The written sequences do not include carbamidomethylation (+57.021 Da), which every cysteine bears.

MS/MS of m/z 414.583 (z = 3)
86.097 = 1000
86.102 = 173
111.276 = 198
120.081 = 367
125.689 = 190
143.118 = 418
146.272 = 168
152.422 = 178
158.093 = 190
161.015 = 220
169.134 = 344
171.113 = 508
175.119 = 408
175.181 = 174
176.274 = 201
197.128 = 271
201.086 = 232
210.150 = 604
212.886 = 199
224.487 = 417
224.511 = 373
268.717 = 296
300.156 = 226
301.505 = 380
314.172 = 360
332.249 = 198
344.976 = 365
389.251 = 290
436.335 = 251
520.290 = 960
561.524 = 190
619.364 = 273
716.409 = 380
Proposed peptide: VAELLPVMTLR
Certainty: high
Calculated monoisotopic mass: 1240.7213 Da
Cleavages seen: 7 of 10
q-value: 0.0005
Protein's organism: Streptomyces peucetius
Neutral mass: 1240.727 Da
Annotation:
86.097 → imm(L/I)
143.118 → a2+
158.093 → y1-NH3+
169.134 → int. PV-CO
171.113 → b2+
175.119 → y1+
197.128 → int. PV
201.086 → int. AE
300.156 → b3+
314.172 → int. AEL
389.251 → y3+
520.290 → y4+
619.364 → y5+
716.409 → y6+

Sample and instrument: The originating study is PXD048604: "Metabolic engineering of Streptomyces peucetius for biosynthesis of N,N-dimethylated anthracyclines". The analysed material came from Streptomyces peucetius subsp. caesius. The proteins underwent trypsin digestion. Mass spectrometer: Q Exactive HF. Fragmentation method: HCD.